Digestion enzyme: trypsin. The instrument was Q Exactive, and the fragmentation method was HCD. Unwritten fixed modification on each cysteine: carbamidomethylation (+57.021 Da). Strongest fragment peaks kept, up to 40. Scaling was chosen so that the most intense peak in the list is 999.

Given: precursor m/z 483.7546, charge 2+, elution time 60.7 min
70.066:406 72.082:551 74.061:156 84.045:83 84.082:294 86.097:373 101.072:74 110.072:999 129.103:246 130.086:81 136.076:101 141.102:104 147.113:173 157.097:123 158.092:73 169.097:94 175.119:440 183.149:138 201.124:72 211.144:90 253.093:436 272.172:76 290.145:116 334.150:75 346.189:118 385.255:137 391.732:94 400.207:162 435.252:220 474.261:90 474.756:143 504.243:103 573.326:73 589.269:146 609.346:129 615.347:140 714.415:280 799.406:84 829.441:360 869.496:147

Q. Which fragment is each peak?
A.
110.072  imm. H
72.082  imm. V
175.119  y1
253.093  b2
70.066  imm. P
86.097  imm. L/I
829.441  y7
714.415  y6
74.061  imm. T
615.347  y5
183.149  int. PI-CO
385.255  y3
211.144  int. PI
84.045  imm. E-H2O
334.150  b3-H2O
158.092  y1-NH3
201.124  int. VT

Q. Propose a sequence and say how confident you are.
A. HDVTEPIR
Match probability: 99%
Alternative assignments: nothing close